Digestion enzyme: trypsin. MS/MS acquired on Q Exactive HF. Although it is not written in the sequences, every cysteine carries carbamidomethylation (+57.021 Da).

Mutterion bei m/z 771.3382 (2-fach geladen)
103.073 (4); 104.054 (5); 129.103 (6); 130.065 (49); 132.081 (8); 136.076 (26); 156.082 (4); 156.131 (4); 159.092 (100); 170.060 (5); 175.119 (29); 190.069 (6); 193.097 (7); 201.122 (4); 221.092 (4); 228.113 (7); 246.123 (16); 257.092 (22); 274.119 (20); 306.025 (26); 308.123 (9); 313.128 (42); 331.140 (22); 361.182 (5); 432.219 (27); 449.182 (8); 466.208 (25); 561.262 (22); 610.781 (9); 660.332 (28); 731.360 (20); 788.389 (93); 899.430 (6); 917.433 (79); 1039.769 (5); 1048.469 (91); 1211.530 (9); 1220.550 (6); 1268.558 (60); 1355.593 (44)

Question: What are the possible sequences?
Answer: WSGYMEGAVEAGER (confidence 0.99)

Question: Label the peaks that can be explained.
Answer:
104.054	imm. M
136.076	imm. Y
159.092	imm. W
175.119	y1
193.097	int. GY-CO
221.092	int. GY
246.123	a2
274.119	b2
308.123	int. SGY
313.128	b3-H2O
331.140	b3
361.182	y3
432.219	y4
561.262	y5
660.332	y6
731.360	y7
788.389	y8
899.430	y9-H2O
917.433	y9
1048.469	y10
1211.530	y11
1268.558	y12
1355.593	y13

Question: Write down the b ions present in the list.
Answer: b2 and b3.